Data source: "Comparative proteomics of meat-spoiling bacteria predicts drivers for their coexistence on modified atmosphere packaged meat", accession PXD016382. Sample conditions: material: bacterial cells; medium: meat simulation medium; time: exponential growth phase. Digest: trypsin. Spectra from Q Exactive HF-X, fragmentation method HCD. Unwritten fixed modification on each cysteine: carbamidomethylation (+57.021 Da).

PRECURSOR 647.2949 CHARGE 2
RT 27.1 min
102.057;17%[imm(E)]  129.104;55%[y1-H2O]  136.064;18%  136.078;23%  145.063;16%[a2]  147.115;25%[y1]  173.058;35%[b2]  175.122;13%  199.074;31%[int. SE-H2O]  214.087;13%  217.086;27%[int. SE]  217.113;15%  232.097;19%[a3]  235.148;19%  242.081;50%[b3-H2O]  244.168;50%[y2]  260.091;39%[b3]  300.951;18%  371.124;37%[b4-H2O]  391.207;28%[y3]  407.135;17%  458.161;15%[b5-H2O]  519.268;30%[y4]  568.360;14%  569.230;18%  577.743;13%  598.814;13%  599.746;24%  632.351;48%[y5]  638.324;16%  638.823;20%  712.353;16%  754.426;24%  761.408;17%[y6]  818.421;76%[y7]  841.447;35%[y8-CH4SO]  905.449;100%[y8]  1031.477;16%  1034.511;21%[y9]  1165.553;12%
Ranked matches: {"DGSESGEIQM(+15.99)PK": "99%"}
Mods: oxidation on M10; Calculated mass: 1292.5554 Da; Matched intensity: 70%; Backbone bonds with an ion: 10 of 11; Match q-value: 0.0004; Measured neutral mass: 1292.575 Da